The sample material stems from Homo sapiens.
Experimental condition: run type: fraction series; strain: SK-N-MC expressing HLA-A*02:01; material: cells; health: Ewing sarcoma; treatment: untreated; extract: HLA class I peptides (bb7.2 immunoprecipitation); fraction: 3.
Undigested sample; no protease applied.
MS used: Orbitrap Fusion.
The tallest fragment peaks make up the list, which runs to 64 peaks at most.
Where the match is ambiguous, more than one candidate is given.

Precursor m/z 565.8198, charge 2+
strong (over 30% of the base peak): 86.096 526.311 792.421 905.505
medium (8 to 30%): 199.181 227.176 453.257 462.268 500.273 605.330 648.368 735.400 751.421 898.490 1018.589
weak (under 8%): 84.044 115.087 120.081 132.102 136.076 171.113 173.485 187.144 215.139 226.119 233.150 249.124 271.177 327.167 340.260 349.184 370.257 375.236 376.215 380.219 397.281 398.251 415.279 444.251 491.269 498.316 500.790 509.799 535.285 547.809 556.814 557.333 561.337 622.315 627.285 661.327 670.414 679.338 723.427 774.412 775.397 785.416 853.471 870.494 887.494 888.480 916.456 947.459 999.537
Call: RQLQPQFTL [very strong]
Modifications: none
Formula: C51H83N15O14
Monoisotopic mass: 1129.6244 Da
Precursor mass error: +0.6 ppm
Share of listed intensity explained: 32%
Organism: Homo sapiens
Precursor neutral mass: 1129.625 Da
Order not shown by the fragments: R1-L3, P5-Q6
Peak assignments: {"y1": 132.102, "y2": 233.150, "y3": 380.219, "y5": 605.330, "b3": 398.251, "b4": 526.311, "b6": 751.421, "b6++": 376.215, "b7": 898.490, "b8": 999.537, "b8++": 500.273, "y2-H2O": 215.139, "b8-H2O++": 491.269, "a3": 370.257, "a4": 498.316, "a6": 723.427, "a7": 870.494, "precursor-H2O++": 556.814, "imm. Q-NH3": 84.044, "imm. L/I": 86.096, "imm. F": 120.081}